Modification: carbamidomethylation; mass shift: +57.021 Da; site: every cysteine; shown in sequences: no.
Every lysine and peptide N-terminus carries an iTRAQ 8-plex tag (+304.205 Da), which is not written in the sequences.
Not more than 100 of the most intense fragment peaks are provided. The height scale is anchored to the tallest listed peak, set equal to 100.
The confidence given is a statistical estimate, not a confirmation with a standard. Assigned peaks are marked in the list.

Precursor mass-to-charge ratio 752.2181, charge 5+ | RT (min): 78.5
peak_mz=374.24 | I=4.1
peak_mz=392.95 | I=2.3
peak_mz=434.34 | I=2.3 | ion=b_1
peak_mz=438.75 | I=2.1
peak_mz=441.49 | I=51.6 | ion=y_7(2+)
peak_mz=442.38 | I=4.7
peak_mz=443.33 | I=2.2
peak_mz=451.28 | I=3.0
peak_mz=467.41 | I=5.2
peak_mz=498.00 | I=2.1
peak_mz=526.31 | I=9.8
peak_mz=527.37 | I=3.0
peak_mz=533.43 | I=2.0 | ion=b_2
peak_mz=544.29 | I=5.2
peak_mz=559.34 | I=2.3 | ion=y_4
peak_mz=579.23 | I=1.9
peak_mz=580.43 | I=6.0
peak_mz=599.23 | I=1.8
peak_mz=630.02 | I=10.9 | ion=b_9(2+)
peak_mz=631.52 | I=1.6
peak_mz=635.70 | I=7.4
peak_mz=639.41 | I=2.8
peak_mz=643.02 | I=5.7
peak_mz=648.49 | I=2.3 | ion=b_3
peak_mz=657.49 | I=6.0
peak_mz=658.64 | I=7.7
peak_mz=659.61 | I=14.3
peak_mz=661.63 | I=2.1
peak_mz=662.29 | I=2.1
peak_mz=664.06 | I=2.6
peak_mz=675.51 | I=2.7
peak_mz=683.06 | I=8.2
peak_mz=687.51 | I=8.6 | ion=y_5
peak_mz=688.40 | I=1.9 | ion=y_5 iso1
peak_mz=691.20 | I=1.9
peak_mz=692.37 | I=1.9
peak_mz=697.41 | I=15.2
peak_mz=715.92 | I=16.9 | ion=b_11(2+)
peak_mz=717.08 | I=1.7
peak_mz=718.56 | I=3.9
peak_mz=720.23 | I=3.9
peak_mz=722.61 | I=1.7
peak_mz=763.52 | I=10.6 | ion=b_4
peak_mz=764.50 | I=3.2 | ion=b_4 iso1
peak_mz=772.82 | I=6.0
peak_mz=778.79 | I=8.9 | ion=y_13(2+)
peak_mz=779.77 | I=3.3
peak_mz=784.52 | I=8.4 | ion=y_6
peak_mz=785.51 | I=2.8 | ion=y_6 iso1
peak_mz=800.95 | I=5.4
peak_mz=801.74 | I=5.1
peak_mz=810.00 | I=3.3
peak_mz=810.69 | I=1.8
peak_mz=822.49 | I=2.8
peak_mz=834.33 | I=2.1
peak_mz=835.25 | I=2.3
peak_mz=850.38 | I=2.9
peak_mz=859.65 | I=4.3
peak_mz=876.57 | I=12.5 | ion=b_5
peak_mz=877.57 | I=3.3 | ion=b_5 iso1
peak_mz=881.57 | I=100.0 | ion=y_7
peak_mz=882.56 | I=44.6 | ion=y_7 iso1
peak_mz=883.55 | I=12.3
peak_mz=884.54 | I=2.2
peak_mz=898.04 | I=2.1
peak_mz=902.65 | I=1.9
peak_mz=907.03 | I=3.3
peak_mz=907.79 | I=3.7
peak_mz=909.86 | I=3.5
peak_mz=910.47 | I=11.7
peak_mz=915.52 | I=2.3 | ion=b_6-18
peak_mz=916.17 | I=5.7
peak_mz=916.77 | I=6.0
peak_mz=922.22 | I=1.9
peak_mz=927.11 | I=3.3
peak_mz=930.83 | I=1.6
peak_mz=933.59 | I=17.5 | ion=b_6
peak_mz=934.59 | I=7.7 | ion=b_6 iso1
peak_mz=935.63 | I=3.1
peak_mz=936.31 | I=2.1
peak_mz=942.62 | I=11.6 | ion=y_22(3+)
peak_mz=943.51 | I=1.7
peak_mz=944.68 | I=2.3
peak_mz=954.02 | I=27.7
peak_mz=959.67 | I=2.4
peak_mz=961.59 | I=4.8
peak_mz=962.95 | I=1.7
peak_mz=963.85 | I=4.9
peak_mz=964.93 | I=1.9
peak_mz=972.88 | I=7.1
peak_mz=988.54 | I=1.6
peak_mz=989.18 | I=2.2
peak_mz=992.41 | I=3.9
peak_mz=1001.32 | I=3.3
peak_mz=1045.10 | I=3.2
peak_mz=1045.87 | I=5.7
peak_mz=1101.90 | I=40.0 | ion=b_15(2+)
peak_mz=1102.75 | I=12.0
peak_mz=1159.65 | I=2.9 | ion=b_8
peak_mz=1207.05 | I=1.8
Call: EVDDLGPEVGDIKIIPLYSTLPPQQQQR (very high, 99%)
Modified residues: only the fixed ones | Mass error: -0.5 ppm | Bond coverage: 14 of 27 | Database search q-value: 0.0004

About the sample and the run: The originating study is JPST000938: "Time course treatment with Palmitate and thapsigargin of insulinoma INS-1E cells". The sample comes from Rattus rattus. Sample details: material: INS-1E insulinoma cells; strain: INS-1E. Proteins were digested with trypsin. The peptide ions were fragmented by CID; the mass spectrometer was LTQ Orbitrap Velos. Expect fragment mass errors of up to 0.5 m/z.